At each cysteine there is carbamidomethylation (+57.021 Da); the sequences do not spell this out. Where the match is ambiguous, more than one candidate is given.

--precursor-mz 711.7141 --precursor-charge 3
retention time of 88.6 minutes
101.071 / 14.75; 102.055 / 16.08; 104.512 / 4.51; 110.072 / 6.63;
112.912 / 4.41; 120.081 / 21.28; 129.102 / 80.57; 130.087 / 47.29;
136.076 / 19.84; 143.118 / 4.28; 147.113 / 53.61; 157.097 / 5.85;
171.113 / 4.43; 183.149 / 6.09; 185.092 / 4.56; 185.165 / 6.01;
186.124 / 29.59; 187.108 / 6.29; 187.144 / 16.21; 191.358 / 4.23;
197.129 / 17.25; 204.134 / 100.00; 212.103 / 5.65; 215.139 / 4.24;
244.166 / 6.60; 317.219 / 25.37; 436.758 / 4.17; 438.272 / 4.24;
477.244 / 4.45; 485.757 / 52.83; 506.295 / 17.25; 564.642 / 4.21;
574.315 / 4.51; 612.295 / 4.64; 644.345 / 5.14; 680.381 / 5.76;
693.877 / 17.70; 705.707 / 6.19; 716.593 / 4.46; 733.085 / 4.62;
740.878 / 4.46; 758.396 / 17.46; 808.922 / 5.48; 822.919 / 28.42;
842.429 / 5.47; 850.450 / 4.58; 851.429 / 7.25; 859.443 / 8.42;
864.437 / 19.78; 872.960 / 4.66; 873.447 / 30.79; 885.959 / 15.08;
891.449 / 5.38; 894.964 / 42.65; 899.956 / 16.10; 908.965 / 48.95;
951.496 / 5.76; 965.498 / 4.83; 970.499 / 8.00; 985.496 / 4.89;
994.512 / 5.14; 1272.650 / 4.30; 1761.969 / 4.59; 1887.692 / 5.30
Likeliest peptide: QLAERRTDIFGVEETAIGK
Posterior probability: 0.99
Modifications: none
Molecular formula: C92H153N27O31
Intensity explained: 70%
Bond coverage: 9 of 18
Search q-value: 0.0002
Taxon: Mus musculus
Measured neutral mass: 2132.120 Da
Explained peaks:
101.071: a1+
102.055: imm E
120.081: imm F
129.102: y1-H2O+
130.087: y1-NH3+
143.118: int IG-CO
147.113: y1+
157.097: int GV
171.113: int IG
186.124: y2-H2O+
187.108: y2-NH3+
204.134: y2+
317.219: y3+
477.244: b8-NH3++
485.757: b8++
644.345: b11++
693.877: b12++
705.707: p-H2O+++
758.396: b13++
822.919: b14++
864.437: b15-H2O++
873.447: b15++
899.956: b16-H2O++
908.965: b16++
965.498: b17++
970.499: b8+
985.496: b18-NH3++

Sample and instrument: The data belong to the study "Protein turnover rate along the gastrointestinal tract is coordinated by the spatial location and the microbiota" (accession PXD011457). Organism of origin: Mus musculus. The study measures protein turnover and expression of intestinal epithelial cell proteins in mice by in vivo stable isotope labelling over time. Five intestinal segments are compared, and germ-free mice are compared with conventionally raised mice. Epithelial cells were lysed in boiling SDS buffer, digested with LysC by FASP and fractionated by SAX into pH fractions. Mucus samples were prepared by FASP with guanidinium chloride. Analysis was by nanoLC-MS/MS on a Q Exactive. Sample conditions: fraction: SAX fraction pH 11. Which fragmentation method? HCD.